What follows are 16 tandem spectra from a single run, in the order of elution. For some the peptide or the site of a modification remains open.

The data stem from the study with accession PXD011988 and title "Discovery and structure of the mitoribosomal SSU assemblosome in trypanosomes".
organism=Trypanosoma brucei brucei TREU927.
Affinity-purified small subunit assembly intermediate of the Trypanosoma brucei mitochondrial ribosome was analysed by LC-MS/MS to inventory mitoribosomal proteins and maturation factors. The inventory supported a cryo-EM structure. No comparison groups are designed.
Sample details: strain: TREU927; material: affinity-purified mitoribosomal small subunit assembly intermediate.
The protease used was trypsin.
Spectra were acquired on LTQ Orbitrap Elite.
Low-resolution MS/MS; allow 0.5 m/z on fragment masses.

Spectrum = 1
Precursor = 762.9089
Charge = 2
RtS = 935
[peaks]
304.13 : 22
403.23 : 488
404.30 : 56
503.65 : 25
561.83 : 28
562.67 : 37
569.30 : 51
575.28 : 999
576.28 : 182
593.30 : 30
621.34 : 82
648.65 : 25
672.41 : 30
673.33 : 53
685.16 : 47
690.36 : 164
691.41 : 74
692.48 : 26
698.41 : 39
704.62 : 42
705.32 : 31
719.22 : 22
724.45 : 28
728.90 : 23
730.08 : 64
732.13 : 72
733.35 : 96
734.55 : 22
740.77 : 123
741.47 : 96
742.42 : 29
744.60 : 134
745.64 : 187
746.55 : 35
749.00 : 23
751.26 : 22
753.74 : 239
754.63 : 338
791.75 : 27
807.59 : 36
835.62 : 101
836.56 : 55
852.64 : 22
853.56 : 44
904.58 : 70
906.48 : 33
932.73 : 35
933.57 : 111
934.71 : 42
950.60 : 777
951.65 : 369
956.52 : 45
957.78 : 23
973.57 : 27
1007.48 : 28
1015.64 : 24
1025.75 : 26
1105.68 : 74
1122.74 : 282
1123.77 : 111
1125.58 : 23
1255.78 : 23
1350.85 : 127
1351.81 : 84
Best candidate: RLTHITLN[Deamidated]GDVER
ID confidence: firm, 99%
Identified fragments: 304.13 is y2, 403.23 is y3, 404.30 is y3 13C, 575.28 is y5, 576.28 is y5 13C, 593.30 is a5, 621.34 is b5, 672.41 is y6-18, 673.33 is y6-17, 685.16 is y12^2, 690.36 is y6, 691.41 is y6 13C, 704.62 is b6-18, 705.32 is b6-17, 753.74 is prec-18^2, 807.59 is a7, 835.62 is b7, 836.56 is b7 13C, 904.58 is y8, 932.73 is b8-18, 933.57 is b8-17, 934.71 is b8-17 13C, 950.60 is b8, 951.65 is b8 13C, 1007.48 is b9, 1105.68 is b10-17, 1122.74 is b10, 1123.77 is b10 13C, 1255.78 is y11, 1350.85 is b12, 1351.81 is b12 13C

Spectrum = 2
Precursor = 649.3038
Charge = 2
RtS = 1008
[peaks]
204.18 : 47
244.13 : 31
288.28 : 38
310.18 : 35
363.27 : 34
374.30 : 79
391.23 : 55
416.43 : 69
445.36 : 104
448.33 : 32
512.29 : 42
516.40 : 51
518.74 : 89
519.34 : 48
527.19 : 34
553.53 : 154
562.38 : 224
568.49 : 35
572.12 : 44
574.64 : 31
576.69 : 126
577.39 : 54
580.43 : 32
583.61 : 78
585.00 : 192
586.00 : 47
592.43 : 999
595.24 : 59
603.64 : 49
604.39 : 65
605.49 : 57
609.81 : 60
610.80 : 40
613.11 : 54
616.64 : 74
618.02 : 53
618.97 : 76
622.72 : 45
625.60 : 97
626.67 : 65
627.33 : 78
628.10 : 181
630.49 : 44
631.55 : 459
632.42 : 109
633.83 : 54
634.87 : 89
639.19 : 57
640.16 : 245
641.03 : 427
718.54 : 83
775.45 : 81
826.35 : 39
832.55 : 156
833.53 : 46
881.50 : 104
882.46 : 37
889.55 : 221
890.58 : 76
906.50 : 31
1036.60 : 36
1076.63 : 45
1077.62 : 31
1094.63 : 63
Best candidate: SSSFGGGSN[Deamidated]AAGLGK
ID confidence: good, 90%
Identified fragments: 204.18 is y2, 244.13 is b3-18, 374.30 is y4, 391.23 is b4-18, 445.36 is y5, 448.33 is b5-18, 516.40 is y6, 518.74 is y12^2, 553.53 is y13-18^2, 562.38 is y13^2 or b7-18, 580.43 is b7, 631.55 is y7, 632.42 is y7 13C, 640.16 is prec-18^2, 718.54 is y8, 775.45 is y9, 832.55 is y10, 833.53 is y10 13C, 889.55 is y11, 890.58 is y11 13C, 906.50 is b11-18, 1036.60 is y12, 1076.63 is b13-18, 1094.63 is b13

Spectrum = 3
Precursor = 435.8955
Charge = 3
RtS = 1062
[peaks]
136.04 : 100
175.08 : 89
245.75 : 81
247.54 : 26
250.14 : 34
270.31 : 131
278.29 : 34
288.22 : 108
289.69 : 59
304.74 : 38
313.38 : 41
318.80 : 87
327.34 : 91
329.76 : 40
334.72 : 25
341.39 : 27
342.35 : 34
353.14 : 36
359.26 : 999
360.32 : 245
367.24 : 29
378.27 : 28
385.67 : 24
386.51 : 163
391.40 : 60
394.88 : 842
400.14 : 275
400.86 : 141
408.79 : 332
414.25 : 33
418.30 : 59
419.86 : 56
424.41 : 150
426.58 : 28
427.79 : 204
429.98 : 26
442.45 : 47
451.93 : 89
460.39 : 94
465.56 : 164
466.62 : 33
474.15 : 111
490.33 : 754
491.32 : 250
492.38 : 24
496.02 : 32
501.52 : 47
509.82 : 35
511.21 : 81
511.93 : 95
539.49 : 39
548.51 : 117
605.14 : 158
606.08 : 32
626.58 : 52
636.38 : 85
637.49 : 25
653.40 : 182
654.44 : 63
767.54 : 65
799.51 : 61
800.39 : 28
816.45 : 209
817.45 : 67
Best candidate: PLRGDNYMAIR
ID confidence: firm, 99%
Identified fragments: 136.04 is imm Y, 175.08 is y1, 245.75 is y4^2, 270.31 is b5^2 or y2-18, 288.22 is y2, 327.34 is y5^2 or b6^2, 359.26 is y3, 360.32 is y3 13C, 367.24 is b3, 408.79 is b7^2, 424.41 is b4, 474.15 is b8^2, 490.33 is y4, 491.32 is y4 13C, 509.82 is b9^2, 548.51 is y9^2, 605.14 is y10^2, 636.38 is y5-17 or b6-17, 653.40 is y5 or b6, 767.54 is y6, 816.45 is b7, 817.45 is b7 13C

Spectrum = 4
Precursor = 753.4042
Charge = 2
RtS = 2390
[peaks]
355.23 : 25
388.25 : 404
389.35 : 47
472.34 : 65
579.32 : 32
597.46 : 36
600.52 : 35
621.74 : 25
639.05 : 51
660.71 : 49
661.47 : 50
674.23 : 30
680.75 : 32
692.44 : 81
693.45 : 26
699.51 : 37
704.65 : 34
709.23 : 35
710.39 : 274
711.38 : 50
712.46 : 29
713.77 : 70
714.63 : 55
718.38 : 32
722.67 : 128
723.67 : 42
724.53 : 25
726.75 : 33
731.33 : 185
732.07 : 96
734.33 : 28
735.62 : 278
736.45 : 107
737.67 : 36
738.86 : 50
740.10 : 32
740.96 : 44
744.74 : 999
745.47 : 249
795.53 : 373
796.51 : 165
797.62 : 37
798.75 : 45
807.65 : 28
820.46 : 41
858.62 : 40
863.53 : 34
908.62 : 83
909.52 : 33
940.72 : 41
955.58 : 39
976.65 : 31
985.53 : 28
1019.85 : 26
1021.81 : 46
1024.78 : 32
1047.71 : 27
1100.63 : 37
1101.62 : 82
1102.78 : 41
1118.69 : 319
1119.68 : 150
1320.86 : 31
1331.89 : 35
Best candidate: no peptide assigned

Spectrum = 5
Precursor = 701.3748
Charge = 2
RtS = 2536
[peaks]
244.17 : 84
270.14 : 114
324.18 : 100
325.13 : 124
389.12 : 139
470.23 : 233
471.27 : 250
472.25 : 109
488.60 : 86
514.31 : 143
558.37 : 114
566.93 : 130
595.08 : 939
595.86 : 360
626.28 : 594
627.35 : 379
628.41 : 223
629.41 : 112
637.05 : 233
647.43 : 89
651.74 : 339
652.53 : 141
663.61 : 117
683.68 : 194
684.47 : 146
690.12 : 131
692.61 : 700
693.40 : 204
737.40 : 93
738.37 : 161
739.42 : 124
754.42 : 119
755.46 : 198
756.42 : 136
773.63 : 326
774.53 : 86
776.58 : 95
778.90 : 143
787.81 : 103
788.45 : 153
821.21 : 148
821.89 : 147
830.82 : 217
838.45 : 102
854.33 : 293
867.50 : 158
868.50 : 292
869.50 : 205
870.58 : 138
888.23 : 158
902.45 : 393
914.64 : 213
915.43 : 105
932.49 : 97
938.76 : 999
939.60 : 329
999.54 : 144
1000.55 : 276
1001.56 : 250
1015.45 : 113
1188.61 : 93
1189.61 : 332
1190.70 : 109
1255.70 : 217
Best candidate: WSQMLRLGWPK
ID confidence: fair, 75%
Identified fragments: 244.17 is y2, 470.23 is y4-17, 692.61 is prec-18^2, 1000.55 is y8, 1255.70 is b10

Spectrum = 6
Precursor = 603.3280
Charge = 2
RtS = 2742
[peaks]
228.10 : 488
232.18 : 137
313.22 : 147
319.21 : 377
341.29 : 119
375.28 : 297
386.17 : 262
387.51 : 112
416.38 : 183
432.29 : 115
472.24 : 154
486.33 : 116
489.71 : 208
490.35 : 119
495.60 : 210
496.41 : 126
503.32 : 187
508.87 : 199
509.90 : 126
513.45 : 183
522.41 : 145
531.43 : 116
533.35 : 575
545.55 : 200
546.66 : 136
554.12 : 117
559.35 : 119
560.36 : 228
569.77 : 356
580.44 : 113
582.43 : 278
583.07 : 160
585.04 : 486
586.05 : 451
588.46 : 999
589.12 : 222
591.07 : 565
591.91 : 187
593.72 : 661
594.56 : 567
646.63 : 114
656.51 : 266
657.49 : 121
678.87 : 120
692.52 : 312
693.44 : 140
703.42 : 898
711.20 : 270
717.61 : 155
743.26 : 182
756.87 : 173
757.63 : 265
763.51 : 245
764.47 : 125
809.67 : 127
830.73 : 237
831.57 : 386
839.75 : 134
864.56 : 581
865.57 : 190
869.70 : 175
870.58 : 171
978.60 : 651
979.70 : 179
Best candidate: LNFQGITIN[Deamidated]GK
ID confidence: good, 95%
Identified fragments: 228.10 is b2, 319.21 is y3, 375.28 is b3, 416.38 is y8^2, 432.29 is y4, 486.33 is b4-17, 503.32 is b4, 533.35 is y5, 560.36 is b5, 703.42 is y7, 831.57 is y8, 978.60 is y9, 979.70 is y9 13C

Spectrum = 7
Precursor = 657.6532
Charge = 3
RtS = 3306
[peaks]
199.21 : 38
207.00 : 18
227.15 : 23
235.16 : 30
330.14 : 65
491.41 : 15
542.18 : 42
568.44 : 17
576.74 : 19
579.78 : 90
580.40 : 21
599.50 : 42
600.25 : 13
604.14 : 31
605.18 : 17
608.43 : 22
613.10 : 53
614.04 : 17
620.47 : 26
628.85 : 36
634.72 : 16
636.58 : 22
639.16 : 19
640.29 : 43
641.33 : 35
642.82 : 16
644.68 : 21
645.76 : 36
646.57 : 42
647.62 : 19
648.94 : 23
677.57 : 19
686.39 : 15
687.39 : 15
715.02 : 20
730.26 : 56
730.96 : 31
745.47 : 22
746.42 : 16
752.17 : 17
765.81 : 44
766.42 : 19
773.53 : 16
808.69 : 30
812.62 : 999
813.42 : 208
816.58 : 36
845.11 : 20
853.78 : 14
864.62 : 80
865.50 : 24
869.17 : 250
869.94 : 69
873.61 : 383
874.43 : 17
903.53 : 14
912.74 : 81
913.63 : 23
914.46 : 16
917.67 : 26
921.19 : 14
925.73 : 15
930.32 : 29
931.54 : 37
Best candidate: no confident match

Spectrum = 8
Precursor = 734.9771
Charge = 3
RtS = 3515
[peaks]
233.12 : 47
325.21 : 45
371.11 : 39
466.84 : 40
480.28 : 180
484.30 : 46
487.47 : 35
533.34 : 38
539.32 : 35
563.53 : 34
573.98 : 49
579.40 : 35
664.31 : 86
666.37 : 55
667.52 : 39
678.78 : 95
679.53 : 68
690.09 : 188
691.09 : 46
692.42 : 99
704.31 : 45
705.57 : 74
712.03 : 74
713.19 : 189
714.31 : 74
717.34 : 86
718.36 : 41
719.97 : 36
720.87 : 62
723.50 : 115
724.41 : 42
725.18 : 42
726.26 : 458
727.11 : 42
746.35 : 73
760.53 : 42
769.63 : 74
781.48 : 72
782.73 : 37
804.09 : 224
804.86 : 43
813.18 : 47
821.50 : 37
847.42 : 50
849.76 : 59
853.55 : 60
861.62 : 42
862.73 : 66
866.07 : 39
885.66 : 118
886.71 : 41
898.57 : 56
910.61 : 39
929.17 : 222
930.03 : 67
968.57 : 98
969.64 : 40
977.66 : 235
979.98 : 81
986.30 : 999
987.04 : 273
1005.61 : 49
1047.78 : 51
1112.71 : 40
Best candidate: unassigned

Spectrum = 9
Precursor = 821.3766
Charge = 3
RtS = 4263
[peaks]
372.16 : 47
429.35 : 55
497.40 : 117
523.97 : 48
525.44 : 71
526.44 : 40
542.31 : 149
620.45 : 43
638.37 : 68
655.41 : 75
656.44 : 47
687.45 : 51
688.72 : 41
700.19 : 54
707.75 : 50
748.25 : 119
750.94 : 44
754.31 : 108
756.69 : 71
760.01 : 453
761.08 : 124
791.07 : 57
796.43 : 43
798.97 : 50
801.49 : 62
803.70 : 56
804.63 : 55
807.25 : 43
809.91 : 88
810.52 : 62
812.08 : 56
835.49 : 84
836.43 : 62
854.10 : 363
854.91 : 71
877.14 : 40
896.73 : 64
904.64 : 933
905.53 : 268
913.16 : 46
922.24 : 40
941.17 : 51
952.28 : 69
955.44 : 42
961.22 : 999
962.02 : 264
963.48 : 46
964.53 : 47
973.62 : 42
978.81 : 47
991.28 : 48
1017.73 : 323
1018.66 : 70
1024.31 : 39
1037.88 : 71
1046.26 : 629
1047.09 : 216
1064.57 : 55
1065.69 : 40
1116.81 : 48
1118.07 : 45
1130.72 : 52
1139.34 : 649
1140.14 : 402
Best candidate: GQWGLITADFGMVTQSQMENAR and a sodium ion in place of a proton (+21.982 Da), position not fixed by the fragments
ID confidence: good, 90%
Identified fragments: 372.16 is b3, 429.35 is b4, 542.31 is b5, 620.45 is y5, 655.41 is b6, 748.25 is y6, 835.49 is y7, 854.10 is y15^2, 904.64 is y16^2, 961.22 is y17^2, 963.48 is y8, 964.53 is b9, 1017.73 is y18^2, 1046.26 is y19^2, 1064.57 is y9, 1065.69 is y9 13C, 1139.34 is y20^2

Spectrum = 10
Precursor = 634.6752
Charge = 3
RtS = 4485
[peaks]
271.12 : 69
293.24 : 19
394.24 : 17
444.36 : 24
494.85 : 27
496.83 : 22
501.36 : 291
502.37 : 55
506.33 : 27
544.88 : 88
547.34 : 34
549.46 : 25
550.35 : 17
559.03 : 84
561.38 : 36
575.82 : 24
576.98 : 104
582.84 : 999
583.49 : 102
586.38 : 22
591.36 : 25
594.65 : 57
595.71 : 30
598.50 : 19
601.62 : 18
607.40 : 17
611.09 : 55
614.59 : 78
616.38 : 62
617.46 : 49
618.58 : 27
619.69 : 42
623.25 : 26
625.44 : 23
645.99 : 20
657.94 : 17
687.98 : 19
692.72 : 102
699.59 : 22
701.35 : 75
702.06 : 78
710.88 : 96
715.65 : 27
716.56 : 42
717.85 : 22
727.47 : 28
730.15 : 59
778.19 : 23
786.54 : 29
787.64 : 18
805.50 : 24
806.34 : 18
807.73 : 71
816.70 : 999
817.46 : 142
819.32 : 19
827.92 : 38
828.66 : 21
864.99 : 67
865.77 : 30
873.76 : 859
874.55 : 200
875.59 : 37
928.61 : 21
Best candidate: GVNPDEAVALGAATLGGVLR + a sodium ion in place of a proton (+21.982 Da) (site open)
ID confidence: good, 90%
Identified fragments: 444.36 is y4, 501.36 is y5, 502.37 is y5 13C, 559.03 is b12^2, 692.72 is b15-18^2, 710.88 is y15^2, 786.54 is y8, 787.64 is y8 13C, 816.70 is y17^2, 873.76 is y18^2

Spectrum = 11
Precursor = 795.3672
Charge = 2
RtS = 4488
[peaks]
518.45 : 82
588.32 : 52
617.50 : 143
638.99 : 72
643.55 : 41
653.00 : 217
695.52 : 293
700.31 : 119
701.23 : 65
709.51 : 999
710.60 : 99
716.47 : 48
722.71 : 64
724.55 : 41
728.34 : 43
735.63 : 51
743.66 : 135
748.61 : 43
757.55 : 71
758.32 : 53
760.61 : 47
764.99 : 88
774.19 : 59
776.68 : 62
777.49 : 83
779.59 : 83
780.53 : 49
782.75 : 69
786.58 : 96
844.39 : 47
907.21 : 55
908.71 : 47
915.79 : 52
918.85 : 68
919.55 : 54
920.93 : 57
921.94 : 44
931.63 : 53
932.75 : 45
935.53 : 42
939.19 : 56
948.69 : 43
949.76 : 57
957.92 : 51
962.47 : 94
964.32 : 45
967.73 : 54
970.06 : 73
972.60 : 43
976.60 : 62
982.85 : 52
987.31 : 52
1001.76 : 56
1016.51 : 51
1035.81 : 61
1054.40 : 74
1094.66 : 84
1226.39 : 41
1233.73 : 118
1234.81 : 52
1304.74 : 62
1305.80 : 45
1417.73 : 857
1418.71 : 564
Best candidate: LGWPC[Carbamidomethyl]EVDDPLIPG with a sodium ion in place of a proton (+21.982 Da) (unlocalised)
ID confidence: good, 90%
Identified fragments: 743.66 is b6, 748.61 is y7, 786.58 is prec-18^2, 976.60 is y9, 1094.66 is b9, 1233.73 is y11, 1234.81 is y11 13C, 1304.74 is b11, 1305.80 is b11 13C, 1417.73 is b12, 1418.71 is b12 13C

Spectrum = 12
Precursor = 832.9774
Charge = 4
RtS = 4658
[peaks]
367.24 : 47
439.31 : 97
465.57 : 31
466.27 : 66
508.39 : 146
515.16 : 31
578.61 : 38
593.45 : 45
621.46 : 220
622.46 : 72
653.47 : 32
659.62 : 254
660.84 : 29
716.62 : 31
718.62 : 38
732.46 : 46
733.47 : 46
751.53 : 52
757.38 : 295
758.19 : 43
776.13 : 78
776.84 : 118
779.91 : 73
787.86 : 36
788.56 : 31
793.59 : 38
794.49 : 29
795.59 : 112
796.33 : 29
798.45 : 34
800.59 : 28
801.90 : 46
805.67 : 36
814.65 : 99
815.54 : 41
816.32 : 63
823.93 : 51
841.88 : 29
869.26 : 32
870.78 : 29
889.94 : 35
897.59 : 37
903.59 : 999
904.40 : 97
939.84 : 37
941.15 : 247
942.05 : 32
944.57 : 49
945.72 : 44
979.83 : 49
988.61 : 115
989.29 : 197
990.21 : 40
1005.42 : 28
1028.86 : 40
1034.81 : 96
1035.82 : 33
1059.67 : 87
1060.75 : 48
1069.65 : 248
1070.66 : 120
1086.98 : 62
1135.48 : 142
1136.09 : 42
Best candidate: LLPALLPLLDPPVPTGASVC[Carbamidomethyl]AAHLIVATGHVSK picked at isotope +1
ID confidence: good, 90%
Identified fragments: 508.39 is b5, 621.46 is b6, 622.46 is b6 13C, 659.62 is y20^3, 718.62 is b7, 757.38 is y23^3, 795.59 is y24^3 or b16-18^2, 798.45 is y8, 903.59 is y27^3, 941.15 is y28^3, 944.57 is b9, 988.61 is y20^2, 1034.81 is y31^3, 1059.67 is b10, 1060.75 is b10 13C, 1135.48 is y23^2

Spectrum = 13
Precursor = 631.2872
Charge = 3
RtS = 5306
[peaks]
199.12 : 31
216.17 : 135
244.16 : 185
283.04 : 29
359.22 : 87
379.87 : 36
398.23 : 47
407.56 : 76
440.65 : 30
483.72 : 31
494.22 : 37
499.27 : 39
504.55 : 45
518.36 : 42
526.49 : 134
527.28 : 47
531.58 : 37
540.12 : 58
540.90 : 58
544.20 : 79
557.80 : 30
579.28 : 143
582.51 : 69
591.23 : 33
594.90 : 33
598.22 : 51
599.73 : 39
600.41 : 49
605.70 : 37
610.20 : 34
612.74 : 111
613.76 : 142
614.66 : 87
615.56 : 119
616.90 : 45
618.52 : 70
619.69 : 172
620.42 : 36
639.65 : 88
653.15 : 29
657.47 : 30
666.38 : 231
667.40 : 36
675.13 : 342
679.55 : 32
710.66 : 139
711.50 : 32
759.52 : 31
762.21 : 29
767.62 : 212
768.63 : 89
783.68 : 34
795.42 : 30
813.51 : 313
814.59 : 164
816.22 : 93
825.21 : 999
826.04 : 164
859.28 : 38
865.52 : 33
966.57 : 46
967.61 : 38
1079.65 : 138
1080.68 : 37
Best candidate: GWDNAALDTIFSC[Carbamidomethyl]MLR plus a sodium ion in place of a proton (+21.982 Da), site not determined
ID confidence: good, 90%
Identified fragments: 216.17 is a2, 244.16 is b2, 359.22 is b3, 544.20 is b5, 579.28 is y4, 613.76 is b11^2, 615.56 is b6, 639.65 is y10^2, 657.47 is b12^2, 666.38 is y5, 667.40 is y5 13C, 675.13 is y11^2, 710.66 is y12^2, 767.62 is y13^2, 795.42 is y6-18, 813.51 is y6, 814.59 is y6 13C, 816.22 is y14-18^2, 825.21 is y14^2, 865.52 is b8, 966.57 is b9, 1079.65 is b10, 1080.68 is b10 13C

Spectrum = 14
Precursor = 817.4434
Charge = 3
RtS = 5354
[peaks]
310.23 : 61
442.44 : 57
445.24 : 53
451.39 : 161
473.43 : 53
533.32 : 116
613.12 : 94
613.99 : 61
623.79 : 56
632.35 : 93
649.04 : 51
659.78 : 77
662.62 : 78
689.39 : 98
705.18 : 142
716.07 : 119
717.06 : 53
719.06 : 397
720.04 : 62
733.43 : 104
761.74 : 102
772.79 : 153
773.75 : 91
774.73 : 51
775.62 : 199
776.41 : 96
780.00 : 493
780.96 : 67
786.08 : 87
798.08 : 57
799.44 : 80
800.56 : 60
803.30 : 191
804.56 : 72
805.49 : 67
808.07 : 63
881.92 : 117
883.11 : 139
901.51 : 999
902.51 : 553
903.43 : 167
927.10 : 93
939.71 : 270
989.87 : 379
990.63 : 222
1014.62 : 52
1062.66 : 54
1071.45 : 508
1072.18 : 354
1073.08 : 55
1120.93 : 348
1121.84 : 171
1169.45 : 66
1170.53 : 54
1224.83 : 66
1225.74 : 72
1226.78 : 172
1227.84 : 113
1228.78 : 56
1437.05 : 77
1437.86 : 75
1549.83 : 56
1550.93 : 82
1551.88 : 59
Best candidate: none found

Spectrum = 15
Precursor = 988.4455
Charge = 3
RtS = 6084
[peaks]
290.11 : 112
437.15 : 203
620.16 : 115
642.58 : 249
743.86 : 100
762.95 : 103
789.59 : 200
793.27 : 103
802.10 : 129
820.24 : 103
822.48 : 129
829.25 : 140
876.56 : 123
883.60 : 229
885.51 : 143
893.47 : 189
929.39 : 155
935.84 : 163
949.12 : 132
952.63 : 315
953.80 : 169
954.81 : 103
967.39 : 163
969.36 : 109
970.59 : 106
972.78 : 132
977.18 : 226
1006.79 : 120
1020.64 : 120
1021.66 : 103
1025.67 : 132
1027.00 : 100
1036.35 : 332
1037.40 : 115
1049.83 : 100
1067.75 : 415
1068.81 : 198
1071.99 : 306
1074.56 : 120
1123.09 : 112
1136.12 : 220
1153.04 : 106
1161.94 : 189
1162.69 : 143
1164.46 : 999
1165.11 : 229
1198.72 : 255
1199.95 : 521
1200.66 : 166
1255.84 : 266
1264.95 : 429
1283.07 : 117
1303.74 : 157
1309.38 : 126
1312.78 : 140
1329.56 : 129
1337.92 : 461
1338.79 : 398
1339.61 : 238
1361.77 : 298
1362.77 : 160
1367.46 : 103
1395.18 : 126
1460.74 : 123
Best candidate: C[Carbamidomethyl]EFEAGQAVTTDGDVYMDYFLQLLR, carrying a sodium ion in place of a proton (+21.982 Da) at an undetermined site
ID confidence: good, 90%
Identified fragments: 290.11 is b2, 437.15 is b3, 642.58 is y5, 789.59 is y6, 802.10 is b15^2, 822.48 is b7, 883.60 is b16^2, 885.51 is y14^2, 893.47 is b8, 949.12 is b17^2, 952.63 is y7, 953.80 is y7 13C, 1006.79 is b18^2, 1036.35 is y17^2, 1067.75 is y8, 1068.81 is y8 13C, 1071.99 is y18^2, 1164.46 is y20^2, 1198.72 is y9, 1199.95 is y21^2, 1337.92 is y23^2, 1361.77 is y10, 1362.77 is y10 13C, 1395.18 is b24^2, 1460.74 is y11

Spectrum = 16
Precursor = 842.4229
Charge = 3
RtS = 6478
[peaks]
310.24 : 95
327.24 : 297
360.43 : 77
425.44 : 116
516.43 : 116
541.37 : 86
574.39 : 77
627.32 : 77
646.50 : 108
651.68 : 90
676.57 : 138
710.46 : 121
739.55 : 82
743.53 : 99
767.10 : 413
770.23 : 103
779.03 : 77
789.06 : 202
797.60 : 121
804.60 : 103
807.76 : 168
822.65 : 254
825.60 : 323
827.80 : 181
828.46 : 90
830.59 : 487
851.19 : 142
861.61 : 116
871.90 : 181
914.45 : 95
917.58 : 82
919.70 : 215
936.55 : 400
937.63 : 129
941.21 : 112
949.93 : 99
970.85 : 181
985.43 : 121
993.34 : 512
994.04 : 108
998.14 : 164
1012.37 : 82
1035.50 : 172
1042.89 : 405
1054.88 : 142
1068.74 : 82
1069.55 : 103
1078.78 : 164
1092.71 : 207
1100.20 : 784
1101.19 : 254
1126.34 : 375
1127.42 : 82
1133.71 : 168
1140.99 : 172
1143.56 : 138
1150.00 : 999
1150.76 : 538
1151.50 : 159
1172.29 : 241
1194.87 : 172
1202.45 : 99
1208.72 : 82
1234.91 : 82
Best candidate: no peptide assigned